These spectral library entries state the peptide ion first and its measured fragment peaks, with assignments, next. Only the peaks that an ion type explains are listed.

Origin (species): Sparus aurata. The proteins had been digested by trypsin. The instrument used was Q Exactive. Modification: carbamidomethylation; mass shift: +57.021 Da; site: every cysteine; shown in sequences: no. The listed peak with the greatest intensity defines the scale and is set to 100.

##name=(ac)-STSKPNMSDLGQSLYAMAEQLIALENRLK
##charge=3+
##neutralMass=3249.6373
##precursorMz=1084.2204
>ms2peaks
258.107	9 = int(EQ)
300.117	26 = b3-H2O
318.128	13 = b3
446.223	16 = b4
530.338	24 = y4
545.200	11 = int(PNMSD)
659.380	33 = y5
679.302	29 = b13-H2O²⁺
688.310	24 = b13²⁺
735.846	15 = b14-H2O²⁺
736.347	18 = b14-H2O²⁺ 13C
772.464	31 = y6
826.383	11 = b15²⁺
843.500	83 = y7
956.584	50 = y8
990.406	18 = b9
1069.671	33 = y9
1103.496	18 = b10
1197.723	24 = y10
1326.764	35 = y11
1357.600	16 = b13-H2O
1375.607	11 = b13
1397.805	42 = y12
1403.209	50 = y25²⁺
1403.712	100 = y25²⁺ 13C
1488.690	14 = b14
1528.841	44 = y13
1599.878	29 = y14
1600.880	33 = y14 13C
1762.949	25 = y15
1963.049	9 = y17
1964.041	13 = y17 13C
Posterior probability: 99%